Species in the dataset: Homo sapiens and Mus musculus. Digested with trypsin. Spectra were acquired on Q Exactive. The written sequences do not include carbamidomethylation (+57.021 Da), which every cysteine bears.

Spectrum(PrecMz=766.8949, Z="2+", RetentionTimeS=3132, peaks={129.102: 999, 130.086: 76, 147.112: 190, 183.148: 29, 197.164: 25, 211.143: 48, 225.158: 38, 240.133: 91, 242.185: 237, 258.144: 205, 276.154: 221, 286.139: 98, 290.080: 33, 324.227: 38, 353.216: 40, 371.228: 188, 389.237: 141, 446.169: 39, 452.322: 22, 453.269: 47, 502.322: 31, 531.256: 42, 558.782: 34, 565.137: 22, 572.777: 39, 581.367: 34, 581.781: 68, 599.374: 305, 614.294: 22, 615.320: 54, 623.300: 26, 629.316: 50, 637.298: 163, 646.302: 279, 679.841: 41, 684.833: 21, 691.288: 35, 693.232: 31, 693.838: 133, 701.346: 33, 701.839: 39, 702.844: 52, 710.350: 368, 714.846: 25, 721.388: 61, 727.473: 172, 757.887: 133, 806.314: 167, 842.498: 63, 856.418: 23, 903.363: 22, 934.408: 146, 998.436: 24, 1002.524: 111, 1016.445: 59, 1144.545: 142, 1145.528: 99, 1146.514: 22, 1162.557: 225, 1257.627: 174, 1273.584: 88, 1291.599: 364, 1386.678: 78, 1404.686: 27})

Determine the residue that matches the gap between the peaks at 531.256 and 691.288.
A difference of 160.032 is observed; it matches cysteine (C) with carbamidomethylation, residue mass 160.031.

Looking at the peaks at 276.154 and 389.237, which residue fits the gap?
Subtraction gives 113.083, which matches the residue mass of leucine or isoleucine (L/I) (113.084).

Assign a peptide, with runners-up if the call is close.
LKECCDKPLLEK
How sure: 99%

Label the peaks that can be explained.
y1-H2O 129.102, y1-NH3 130.086, y1 147.112, internal PL-CO 183.148, internal PL 211.143, b2-NH3 225.158, b2 242.185, y2-H2O 258.144, y2 276.154, internal EC 290.080, internal PLL 324.227, b3-H2O 353.216, b3 371.228, y3 389.237, internal KPLL 452.322, internal PLLE 453.269, y4 502.322, b4 531.256, internal ECCD 565.137, b9^2+ 572.777, y5-H2O 581.367, y9^2+ 581.781, y5 599.374, b10^2+ 629.316, y10-H2O^2+ 637.298, y10^2+ 646.302, b11-H2O^2+ 684.833, b5 691.288, b11^2+ 693.838, y11-H2O^2+ 701.346, y11-NH3^2+ 701.839, y11^2+ 710.350, y6 727.473, p-H2O^2+ 757.887, b6 806.314, y7 842.498, b7 934.408, y8 1002.524, b9 1144.545, y9-NH3 1145.528, y9 1162.557, b10 1257.627, y10-H2O 1273.584, y10 1291.599, b11 1386.678

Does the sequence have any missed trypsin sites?
1 altogether: after K2.